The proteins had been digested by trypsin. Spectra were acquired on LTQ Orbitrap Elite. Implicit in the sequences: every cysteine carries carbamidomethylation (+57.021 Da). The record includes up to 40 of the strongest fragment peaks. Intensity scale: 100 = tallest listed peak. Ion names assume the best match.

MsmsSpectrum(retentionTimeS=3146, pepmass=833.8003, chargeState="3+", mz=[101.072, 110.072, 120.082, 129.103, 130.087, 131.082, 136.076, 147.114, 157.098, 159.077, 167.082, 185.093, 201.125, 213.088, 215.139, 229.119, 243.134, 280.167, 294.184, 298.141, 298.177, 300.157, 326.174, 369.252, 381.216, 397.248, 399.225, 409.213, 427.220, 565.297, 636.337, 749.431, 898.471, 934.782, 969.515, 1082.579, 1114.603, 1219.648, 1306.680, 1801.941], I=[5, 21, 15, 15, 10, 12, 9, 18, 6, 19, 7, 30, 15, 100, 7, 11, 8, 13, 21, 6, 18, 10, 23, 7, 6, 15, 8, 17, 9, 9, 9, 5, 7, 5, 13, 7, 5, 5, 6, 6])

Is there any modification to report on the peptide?
No, there is none to report.

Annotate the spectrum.
147.11 (y1 +K); 294.18 (y2 +F); 409.21 (y3 +D); 565.30 (y5 +GV); 636.34 (y6 +A); 749.43 (y7 +L); 969.52 (y9 +GY); 1082.58 (y10 +L); 1219.65 (y11 +H); 1306.68 (y12 +S); 1114.60 (y21^2); 159.08 (b2 +SA); 129.10 (y1-H2O); 130.09 (y1-NH3); 131.08 (a2); 280.17 (internal PSL-H2O); 298.18 (internal PSL); 326.17 (internal IPD); 397.25 (internal PSLV); 399.23 (internal ITPS); 427.22 (internal PDIT); 110.07 (immonium H); 120.08 (immonium F); 136.08 (immonium Y)

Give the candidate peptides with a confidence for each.
1. SAIPDITPSLVVSHLGYLAGVDFK: 0.99

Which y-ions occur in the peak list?
y1, y2, y3, y5, y6, y7, y9, y10, y11, y12 and y21.

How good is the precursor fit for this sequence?
The calculated m/z is 833.7880, so the error is +14.8 ppm.

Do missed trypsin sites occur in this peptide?
No missed cleavages.